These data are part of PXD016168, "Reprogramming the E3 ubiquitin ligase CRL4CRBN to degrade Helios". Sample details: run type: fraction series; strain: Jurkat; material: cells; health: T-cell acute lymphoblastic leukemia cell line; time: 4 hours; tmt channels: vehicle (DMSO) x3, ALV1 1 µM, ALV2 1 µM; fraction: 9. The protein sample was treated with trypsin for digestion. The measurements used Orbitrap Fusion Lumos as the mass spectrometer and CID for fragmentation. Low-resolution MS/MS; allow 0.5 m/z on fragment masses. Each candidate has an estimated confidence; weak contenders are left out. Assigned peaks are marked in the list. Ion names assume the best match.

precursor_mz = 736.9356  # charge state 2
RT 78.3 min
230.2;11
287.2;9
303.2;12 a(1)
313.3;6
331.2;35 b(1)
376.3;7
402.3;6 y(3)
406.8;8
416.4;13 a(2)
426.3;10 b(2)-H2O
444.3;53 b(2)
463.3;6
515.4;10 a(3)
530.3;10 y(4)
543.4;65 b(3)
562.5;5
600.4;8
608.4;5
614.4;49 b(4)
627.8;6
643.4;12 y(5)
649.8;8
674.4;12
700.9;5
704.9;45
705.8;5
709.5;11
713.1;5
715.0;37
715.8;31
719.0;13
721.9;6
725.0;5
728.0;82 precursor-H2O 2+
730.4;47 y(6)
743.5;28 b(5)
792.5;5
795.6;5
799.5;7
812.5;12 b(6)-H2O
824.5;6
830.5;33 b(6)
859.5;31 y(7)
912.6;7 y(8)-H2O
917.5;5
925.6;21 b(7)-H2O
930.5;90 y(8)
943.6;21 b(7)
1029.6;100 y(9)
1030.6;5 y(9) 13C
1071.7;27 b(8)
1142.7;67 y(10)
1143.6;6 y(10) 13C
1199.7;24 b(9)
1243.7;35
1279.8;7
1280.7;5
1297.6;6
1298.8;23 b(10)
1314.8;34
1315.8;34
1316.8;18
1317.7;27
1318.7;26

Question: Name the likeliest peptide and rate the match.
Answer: [TMT6plex]-TIVAESLQQVR, probability 99%

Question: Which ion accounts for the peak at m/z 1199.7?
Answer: The ion b(9) gives the peak at m/z 1199.7; it corresponds to the first 9 residues (TIVAESLQQ), charge 1+.